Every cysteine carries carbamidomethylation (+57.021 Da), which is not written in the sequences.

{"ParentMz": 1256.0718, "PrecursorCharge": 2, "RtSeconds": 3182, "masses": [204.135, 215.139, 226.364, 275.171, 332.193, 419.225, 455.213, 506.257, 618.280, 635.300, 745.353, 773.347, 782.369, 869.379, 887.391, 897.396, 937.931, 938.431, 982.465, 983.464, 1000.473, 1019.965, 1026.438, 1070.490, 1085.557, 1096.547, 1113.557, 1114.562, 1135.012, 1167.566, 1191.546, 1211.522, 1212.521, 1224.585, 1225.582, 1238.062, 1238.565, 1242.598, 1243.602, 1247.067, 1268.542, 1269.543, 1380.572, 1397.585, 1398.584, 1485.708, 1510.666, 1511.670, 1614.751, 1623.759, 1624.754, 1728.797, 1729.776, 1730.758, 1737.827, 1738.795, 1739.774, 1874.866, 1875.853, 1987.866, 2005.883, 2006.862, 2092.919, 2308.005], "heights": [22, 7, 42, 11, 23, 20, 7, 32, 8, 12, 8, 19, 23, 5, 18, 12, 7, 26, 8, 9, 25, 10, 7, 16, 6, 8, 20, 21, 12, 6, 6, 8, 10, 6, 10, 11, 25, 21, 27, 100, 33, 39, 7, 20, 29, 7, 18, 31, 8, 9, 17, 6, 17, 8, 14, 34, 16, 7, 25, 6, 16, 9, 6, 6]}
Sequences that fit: {"EIETYHNLLEGGQ[Deamidated]EDFESSGAGK": "fair"}
Peak assignments:
204.135 y2
215.139 a2
275.171 y3
332.193 y4
419.225 y5
455.213 b4-H2O
506.257 y6
618.280 b5-H2O
635.300 y7
745.353 a6
773.347 b6
782.369 y8
869.379 b7-H2O
887.391 b7
897.396 y9
938.431 y18++
982.465 b8-H2O
983.464 b8-NH3
1000.473 b8
1019.965 y19++
1026.438 y10
1070.490 y20++
1096.547 b9-NH3
1113.557 b9
1114.562 b9 13C
1135.012 y21++
1191.546 y22++
1212.521 y12
1224.585 b10-H2O
1225.582 b10-NH3
1242.598 b10
1243.602 b10 13C
1247.067 precursor-H2O++
1269.543 y13
1380.572 y14-H2O
1398.584 y14
1485.708 b13
1511.670 y15
1614.751 b14
1624.754 y16
1729.776 b15
1738.795 y17
1875.853 y18
1987.866 b17-H2O
2005.883 b17
2092.919 b18
2308.005 b21

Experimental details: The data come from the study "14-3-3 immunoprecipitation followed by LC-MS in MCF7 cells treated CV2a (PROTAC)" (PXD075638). Sample from Homo sapiens. The sample: strain: MCF7; material: cells; extract: pan-14-3-3 immunoprecipitation. enzyme=trypsin. The fragmentation method was HCD, and the measurements were made on Orbitrap Exploris 480.